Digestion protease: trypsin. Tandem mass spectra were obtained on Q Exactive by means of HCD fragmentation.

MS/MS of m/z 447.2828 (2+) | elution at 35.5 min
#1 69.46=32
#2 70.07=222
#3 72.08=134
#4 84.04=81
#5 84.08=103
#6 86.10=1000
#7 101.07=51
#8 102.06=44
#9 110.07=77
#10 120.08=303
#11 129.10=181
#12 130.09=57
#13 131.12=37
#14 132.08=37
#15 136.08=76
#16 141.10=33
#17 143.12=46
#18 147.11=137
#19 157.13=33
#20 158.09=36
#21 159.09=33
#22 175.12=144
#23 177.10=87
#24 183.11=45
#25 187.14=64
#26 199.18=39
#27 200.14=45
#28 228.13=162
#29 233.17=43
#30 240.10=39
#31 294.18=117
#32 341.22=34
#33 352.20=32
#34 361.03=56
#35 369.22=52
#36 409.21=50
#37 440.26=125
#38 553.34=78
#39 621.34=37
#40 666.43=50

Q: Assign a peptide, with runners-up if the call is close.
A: INLIAPPR
Posterior probability: 99%
Close rivals: none

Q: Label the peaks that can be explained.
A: 175.12 -> y1; 369.22 -> y3; 440.26 -> y4; 553.34 -> y5; 666.43 -> y6; 228.13 -> b2; 341.22 -> b3; 158.09 -> y1-NH3; 352.20 -> y3-NH3; 200.14 -> a2; 70.07 -> immonium P; 86.10 -> immonium L/I

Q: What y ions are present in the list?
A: y1, y3, y4, y5 and y6.